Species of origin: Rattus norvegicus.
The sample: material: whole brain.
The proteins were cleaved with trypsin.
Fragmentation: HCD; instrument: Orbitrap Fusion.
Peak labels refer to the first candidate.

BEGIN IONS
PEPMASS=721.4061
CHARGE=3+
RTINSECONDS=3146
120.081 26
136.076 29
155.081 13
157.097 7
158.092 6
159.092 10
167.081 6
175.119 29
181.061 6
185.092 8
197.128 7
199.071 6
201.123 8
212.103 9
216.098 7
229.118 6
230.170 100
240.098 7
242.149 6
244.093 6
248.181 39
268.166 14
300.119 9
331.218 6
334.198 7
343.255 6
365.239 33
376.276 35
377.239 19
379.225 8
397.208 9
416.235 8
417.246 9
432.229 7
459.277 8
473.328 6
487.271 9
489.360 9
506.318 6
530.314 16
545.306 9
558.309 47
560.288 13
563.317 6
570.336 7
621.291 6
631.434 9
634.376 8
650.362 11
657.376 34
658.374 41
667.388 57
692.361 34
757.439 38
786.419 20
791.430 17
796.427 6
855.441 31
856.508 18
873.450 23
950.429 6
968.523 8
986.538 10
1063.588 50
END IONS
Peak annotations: 158.09 (y1-NH3), 175.12 (y1), 230.17 (tag ion), 242.15 (AAV internal), 268.17 (IPG internal), 334.20 (y6++), 397.21 (PGLE internal), 416.24 (b2), 459.28 (a3), 487.27 (b3), 530.31 (a4), 558.31 (b4), 570.34 (y5), 650.36 (y6-NH3), 657.38 (b5), 667.39 (y6), 786.42 (b6), 796.43 (y7), 855.44 (b7-H2O), 873.45 (b7), 968.52 (b8-H2O), 986.54 (b8), 1063.59 (y10)
Interpretation: (tmt)-ADAAVESLIPGLEPPVAQR
Certainty: 99%
Molecular formula: C93[13C]4H161N24[15N]O30 | Calculated monoisotopic mass: 2161.1946 Da | Matched intensity: 48% | Bond coverage: 12 of 18 | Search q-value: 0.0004 | Protein: AP2-associated protein kinase 1 (Aak1, P0C1X8) | Neutral mass: 2161.196 Da